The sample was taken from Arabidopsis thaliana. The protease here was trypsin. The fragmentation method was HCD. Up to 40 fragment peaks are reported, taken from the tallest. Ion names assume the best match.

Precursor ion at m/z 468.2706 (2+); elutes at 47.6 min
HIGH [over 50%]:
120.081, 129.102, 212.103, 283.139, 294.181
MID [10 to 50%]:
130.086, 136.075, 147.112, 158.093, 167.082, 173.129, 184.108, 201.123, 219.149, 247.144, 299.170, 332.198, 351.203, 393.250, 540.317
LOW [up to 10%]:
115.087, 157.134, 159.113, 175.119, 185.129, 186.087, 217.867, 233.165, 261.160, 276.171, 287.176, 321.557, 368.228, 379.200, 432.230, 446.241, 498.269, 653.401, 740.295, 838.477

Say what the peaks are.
{"147.112": "y1 +K", "294.181": "y2 +F", "393.250": "y3 +V", "540.317": "y4 +F", "653.401": "y5 +I", "838.477": "y7 +NA", "212.103": "b2 +PN", "283.139": "b3 +A", "129.102": "y1-H2O", "130.086": "y1-NH3", "276.171": "y2-H2O", "379.200": "b4-NH3", "184.108": "a2", "157.134": "internal AI-CO", "158.093": "internal NA-CO", "185.129": "internal AI", "186.087": "internal NA", "219.149": "internal FV-CO", "233.165": "internal IF-CO", "247.144": "internal FV", "261.160": "internal IF", "299.170": "internal NAI", "332.198": "internal AIF", "446.241": "internal NAIF", "120.081": "immonium F"}

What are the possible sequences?
- PNAIFVFK	99%

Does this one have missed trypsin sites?
No missed sites.